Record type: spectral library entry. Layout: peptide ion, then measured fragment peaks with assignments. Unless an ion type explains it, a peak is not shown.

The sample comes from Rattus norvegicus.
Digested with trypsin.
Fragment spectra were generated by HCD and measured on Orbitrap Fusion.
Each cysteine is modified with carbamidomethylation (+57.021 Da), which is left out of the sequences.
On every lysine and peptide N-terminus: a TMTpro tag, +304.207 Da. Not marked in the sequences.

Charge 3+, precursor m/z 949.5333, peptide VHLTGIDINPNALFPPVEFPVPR
120.08 17 imm. F
175.12 14 y1
255.14 19 y2-NH3
271.17 27 b2^2+
272.17 16 y2
283.14 58 internal PNA
294.18 10 internal PPV
305.21 37 tag ion
326.17 14 internal PVE
327.72 10 b3^2+
369.23 13 b4-H2O^2+
376.29 14 a1
378.24 18 b4^2+
387.19 14 internal TGID
397.75 15 b5-H2O^2+
404.28 52 b1
406.75 42 b5^2+
423.22 17 internal PPVE
463.29 10 b6^2+
468.29 28 y4
511.80 12 b7-H2O^2+
513.35 11 a2
519.29 14 y9^2+
520.81 100 b7^2+
541.34 67 b2
570.29 11 internal PPVEF
615.36 41 y5
625.86 10 b9-NH3^2+
634.37 26 b9^2+
654.43 26 b3
682.90 14 b10^2+
744.40 13 y6
755.47 13 b4
775.44 10 b12^2+
812.49 10 b5
925.58 12 b6
940.53 28 y8
1037.58 88 y9
1040.61 30 b7
1184.65 15 y10
1185.65 17 y10 iso1
1267.73 20 b9
Certainty: 99%

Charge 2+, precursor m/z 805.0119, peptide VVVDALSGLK
201.12 2 internal LS
286.14 3 internal VDA
305.21 39 tag ion
376.29 47 a1
404.28 100 b1
451.32 64 y1
475.36 7 a2
503.35 51 b2
564.40 12 y2
574.43 3 a3
602.42 20 b3
621.43 28 y3
690.45 3 y4-H2O
708.46 32 y4
717.45 56 b4
788.48 35 b5
821.54 10 y5
873.57 4 a6
892.58 17 y6
901.57 14 b6
970.59 4 b7-H2O
988.60 6 b7
1007.61 8 y7
1027.61 7 b8-H2O
1045.62 5 b8
1106.67 6 y8
1158.70 4 b9
1205.74 5 y9
Certainty: 99%

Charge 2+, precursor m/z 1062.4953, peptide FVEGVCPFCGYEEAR
120.08 11 imm. F
136.08 12 imm. Y
158.09 12 y1-NH3
175.12 32 y1
217.13 9 internal PF-CO
218.06 5 internal CG
229.13 7 y2-NH3
245.13 7 internal PF
246.16 47 y2
305.21 31 tag ion
375.20 15 y3
381.12 8 internal CGY
405.16 18 internal CPF
424.29 65 a1
452.28 100 b1
504.24 4 y4
523.36 14 a2
551.35 35 b2
625.24 5 internal PFCGY
652.40 5 a3
667.30 6 y5
680.39 32 b3
724.32 17 y6
737.41 33 b4
754.28 5 internal PFCGYE
808.49 8 a5
836.48 15 b5
884.36 6 y7
968.52 4 a6
996.51 11 b6
1128.48 20 y9
1129.48 24 y9 iso1
1271.48 4 y10-NH3
1444.59 10 y12
1556.62 9 y13-NH3
1573.64 7 y13
1574.64 10 y13 iso1
Certainty: 99%

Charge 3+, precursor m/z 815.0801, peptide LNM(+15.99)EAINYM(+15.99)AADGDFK
120.08 67 imm. F
136.08 60 imm. Y
305.21 92 tag ion
390.30 35 a1
418.30 67 b1
451.32 100 y1
532.34 57 b2
598.39 85 y2
615.38 26 b3-CH4SO
679.37 17 b3
744.42 55 b4-CH4SO
770.44 29 y4
808.42 15 b4
879.46 26 b5
885.46 46 y5
928.54 28 b6-CH4SO
1042.58 19 b7-CH4SO
Certainty: 90%